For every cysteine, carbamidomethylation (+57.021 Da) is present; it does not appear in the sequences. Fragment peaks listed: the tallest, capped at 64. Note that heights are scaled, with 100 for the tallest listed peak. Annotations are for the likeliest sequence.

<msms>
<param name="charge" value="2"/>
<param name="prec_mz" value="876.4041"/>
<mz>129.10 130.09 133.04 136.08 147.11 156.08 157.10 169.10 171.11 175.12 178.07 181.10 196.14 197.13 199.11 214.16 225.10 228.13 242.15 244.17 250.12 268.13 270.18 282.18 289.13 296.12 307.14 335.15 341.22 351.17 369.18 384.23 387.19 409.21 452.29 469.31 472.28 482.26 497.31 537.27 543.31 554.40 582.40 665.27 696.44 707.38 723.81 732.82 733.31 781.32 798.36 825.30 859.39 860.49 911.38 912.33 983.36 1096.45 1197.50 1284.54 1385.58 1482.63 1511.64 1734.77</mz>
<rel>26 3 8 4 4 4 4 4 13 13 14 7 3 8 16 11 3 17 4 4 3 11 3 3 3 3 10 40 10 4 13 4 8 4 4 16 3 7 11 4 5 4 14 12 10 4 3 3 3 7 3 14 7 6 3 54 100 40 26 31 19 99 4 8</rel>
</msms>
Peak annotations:
m/z 129.10: a2
m/z 133.04: immonium C(cam)
m/z 157.10: b2
m/z 171.11: GL internal
m/z 175.12: y1
m/z 181.10: PT-H2O internal
m/z 199.11: PT internal
m/z 270.18: b3
m/z 335.15: y2
m/z 387.19: PTST internal
m/z 665.27: y5
m/z 732.82: y13-H2O++
m/z 733.31: y13-NH3++
m/z 798.36: y14++
m/z 825.30: y6
m/z 912.33: y7
m/z 983.36: y8
m/z 1096.45: y9
m/z 1197.50: y10
m/z 1284.54: y11
m/z 1385.58: y12
m/z 1482.63: y13
Assignment: VGLPTSTIASCSQDCR
Match confidence: 99%
Mods: only the fixed ones | Chemical formula: C69H118N22O27S2 | Theoretical neutral mass: 1750.7978 Da | Mass error: -2.4 ppm | Intensity explained: 67% | Cleavages seen: 12 of 15 | Source protein: Protein SEC13 homolog (NEMVEDRAFT_v1g243846, A7S9W6) | Position in protein: 223-238 | Organism: Nematostella vectensis | Neutral mass: 1750.794 Da | Termini: one end was not made by the enzyme | Residues whose order the peaks leave open: V1-G2, S12-D14

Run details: The sample comes from Nematostella vectensis. Digestion protease: trypsin. Acquisition was done on Q Exactive. These are deconvoluted peaks, so an ion of higher charge, the precursor included, can appear at its 1+ m/z.